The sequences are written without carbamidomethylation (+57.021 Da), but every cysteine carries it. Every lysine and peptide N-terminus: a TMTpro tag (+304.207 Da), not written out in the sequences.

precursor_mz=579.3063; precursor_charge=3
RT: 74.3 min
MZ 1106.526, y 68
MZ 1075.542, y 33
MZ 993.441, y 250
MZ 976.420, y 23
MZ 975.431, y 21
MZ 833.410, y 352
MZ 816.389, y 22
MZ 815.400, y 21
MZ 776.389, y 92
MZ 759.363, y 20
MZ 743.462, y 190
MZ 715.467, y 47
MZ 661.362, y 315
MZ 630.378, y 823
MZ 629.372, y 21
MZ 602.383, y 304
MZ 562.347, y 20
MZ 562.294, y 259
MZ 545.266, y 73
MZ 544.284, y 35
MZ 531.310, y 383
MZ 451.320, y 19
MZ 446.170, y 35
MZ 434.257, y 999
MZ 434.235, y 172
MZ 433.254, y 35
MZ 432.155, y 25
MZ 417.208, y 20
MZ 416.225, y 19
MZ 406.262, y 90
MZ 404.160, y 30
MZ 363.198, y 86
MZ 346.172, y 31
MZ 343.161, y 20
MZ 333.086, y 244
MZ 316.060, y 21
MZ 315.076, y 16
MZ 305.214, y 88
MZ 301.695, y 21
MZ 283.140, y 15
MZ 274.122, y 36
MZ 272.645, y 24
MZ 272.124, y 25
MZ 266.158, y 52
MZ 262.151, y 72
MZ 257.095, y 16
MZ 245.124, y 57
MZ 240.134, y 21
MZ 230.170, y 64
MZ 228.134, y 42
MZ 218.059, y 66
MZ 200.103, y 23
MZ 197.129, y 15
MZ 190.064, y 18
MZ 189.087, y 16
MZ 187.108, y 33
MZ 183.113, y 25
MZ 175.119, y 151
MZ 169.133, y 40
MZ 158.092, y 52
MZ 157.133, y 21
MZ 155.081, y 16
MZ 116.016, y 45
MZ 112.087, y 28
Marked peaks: R-NH3 immonium at 112.087, y1-NH3+ at 158.092, int. PV-CO at 169.133, y1+ at 175.119, int. TS at 189.087, int. CG-CO at 190.064, int. PV at 197.129, int. QA at 200.103, int. CG at 218.059, int. VQ at 228.134, y2-NH3+ at 245.124, y2+ at 262.151, int. GDV at 272.124, y5-H2O++ at 272.645, int. LC at 274.122, intact tag at 305.214, int. CGD at 333.086, int. DVQ at 343.161, y3-NH3+ at 346.172, y3+ at 363.198, a1+ at 406.262, y4-H2O+ at 416.225, y8++ at 417.208, int. CGDV at 432.155, y4+ at 434.235, b1+ at 434.257, int. LCGD at 446.170, b2+ at 531.310, y5-H2O+ at 544.284, y5-NH3+ at 545.266, y5+ at 562.294, a3+ at 602.383, b3+ at 630.378, y6+ at 661.362, a4+ at 715.467, b4+ at 743.462, y7-NH3+ at 759.363, y7+ at 776.389, y8-H2O+ at 815.400, y8-NH3+ at 816.389, y8+ at 833.410, y9-H2O+ at 975.431, y9-NH3+ at 976.420, y9+ at 993.441, b7+ at 1075.542, y10+ at 1106.526
Candidate: EPVLCGDVQATSR
Match probability: 99%
Close rivals: none found
Modifications: only the fixed ones
Monoisotopic mass: 1734.8895 Da
Error: +4.3 ppm
Share of listed intensity explained: 92%
Bond coverage: 12 of 12
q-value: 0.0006
Source protein: Xin actin-binding repeat-containing protein 1 (XIRP1, Q702N8)
Protein positions: 116-128
Organism: Homo sapiens
Precursor neutral mass: 1734.897 Da
Order not shown by the fragments: none

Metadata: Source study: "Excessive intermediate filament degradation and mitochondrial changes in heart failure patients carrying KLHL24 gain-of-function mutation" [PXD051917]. In terms of species, the sample is from Homo sapiens. The protease used was trypsin. Instrument used: Orbitrap Exploris 480. Fragmentation used: HCD.